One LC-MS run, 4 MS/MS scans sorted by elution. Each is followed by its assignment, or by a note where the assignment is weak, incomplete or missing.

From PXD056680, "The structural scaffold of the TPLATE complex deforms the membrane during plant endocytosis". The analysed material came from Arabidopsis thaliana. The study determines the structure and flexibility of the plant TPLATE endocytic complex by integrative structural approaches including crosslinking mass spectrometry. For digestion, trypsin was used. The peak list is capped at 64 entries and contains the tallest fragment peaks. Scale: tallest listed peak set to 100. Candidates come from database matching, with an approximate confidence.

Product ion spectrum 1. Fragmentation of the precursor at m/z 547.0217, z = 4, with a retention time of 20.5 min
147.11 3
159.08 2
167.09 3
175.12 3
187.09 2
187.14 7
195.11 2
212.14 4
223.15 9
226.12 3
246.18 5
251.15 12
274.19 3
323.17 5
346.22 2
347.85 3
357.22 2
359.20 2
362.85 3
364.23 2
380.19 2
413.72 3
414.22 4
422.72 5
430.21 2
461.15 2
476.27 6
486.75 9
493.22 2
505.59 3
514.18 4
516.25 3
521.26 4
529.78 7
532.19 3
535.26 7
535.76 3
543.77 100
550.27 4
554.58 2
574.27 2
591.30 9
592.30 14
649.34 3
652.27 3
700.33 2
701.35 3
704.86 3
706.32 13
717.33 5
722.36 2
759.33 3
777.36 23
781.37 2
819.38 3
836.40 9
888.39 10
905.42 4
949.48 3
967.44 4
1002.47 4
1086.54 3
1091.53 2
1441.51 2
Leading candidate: HILATNH[Carbamidomethyl]QNPPQADDTEVK
Estimated probability: 0.70
Not ruled out: another sequence or form (prob. 0.30)
Assigned peaks: y1 = 147.11 | internal PP = 195.11 | a2 = 223.15 | internal PQ = 226.12 | y2 = 246.18 | b2 = 251.15 | internal PPQ = 323.17 | b3-H2O = 346.22 | b9+++ = 362.85 | b3 = 364.23 | b7++ = 422.72 | internal DDTE = 461.15 | y4 = 476.27 | b8++ = 486.75 | y9-NH3++ = 493.22 | b9-NH3++ = 535.26 | b9++ = 543.77 | y10++ = 550.27 | y5-NH3 = 574.27 | y5 = 591.30 | b10++ = 592.30 | b12++ = 704.86 | y6 = 706.32 | y7 = 777.36 | y8-NH3 = 888.39 | y8 = 905.42 | y9 = 1002.47 | b9 = 1086.54

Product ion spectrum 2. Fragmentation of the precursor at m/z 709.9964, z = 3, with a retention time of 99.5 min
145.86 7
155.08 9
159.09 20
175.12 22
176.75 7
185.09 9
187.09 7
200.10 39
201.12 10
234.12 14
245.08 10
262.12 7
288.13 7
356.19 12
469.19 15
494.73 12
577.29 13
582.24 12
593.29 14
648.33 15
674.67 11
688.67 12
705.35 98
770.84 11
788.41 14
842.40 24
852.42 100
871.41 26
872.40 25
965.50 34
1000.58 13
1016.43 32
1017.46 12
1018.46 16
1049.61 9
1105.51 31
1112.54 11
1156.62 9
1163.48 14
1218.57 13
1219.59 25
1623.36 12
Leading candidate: no confident match

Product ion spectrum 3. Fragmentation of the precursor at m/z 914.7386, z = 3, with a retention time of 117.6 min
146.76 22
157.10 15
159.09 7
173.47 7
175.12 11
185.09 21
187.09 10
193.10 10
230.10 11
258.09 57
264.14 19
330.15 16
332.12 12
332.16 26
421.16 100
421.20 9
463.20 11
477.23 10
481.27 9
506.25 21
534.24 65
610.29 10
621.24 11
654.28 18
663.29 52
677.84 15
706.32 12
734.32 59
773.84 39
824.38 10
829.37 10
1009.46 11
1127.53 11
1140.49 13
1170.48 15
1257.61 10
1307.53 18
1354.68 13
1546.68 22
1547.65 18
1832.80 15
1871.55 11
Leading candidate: unknown

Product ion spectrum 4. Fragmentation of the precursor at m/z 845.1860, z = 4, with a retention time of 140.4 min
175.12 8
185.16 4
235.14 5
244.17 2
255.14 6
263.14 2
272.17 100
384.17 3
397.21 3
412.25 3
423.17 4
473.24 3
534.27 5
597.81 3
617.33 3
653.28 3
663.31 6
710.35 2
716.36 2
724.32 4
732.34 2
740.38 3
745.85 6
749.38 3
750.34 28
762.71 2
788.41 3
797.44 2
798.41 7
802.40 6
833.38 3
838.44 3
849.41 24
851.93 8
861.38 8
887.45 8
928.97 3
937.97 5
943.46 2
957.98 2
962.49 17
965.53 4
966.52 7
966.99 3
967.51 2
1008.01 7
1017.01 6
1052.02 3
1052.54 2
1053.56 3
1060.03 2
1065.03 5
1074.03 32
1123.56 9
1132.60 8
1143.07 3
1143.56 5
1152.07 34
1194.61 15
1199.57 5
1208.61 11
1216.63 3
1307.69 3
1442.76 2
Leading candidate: VYC[Carbamidomethyl]MVAHPLQPH[Carbamidomethyl]LVATGTNVGIIVSEFDPR
Estimated probability: 0.70
Not ruled out: another sequence or form (prob. 0.30)
Assigned peaks: y1 = 175.12 | a2 = 235.14 | y2-NH3 = 255.14 | b2 = 263.14 | y2 = 272.17 | b3 = 423.17 | y4 = 534.27 | b5 = 653.28 | y5 = 663.31 | b19+++ = 716.36 | b6 = 724.32 | b12++ = 745.85 | b20+++ = 749.38 | y6 = 750.34 | b13++ = 802.40 | a7 = 833.38 | y16++ = 838.44 | y7 = 849.41 | b14++ = 851.93 | b7 = 861.38 | b15++ = 887.45 | b16-H2O++ = 928.97 | b16++ = 937.97 | y8 = 962.49 | b18-H2O++ = 1008.01 | b18++ = 1017.01 | b19-H2O++ = 1065.03 | b19++ = 1074.03 | b20++ = 1123.56 | y10 = 1132.60 | b21-H2O++ = 1143.07 | b21-NH3++ = 1143.56 | b21++ = 1152.07 | b10 = 1199.57 | b22++ = 1208.61